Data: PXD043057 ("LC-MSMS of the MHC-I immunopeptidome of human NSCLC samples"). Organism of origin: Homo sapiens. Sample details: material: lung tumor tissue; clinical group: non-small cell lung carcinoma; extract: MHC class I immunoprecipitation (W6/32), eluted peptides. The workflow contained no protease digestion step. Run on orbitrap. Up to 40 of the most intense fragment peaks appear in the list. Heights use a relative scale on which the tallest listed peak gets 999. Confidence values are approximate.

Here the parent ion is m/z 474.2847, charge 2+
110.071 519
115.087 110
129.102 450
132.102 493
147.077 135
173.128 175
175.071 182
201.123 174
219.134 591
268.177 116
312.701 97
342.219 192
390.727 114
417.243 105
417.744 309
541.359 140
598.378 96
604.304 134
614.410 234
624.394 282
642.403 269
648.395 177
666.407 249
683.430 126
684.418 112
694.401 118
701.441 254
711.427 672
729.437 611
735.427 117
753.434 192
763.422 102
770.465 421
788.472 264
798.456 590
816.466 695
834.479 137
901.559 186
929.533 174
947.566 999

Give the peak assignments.
132.102: y1 +L
219.134: y2 +S
541.359: b5
642.403: b6 +T
729.437: b7 +S
816.466: b8 +S
201.123: y2-H2O
268.177: b2-NH3
624.394: b6-H2O
312.701: b6-H2O++
711.427: b7-H2O
798.456: b8-H2O
614.410: a6
701.441: a7
788.472: a8
947.566: precursor
147.077: internal SS-CO
175.071: internal SS

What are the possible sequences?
{"KRKAGTSSL": "secure, 99%"}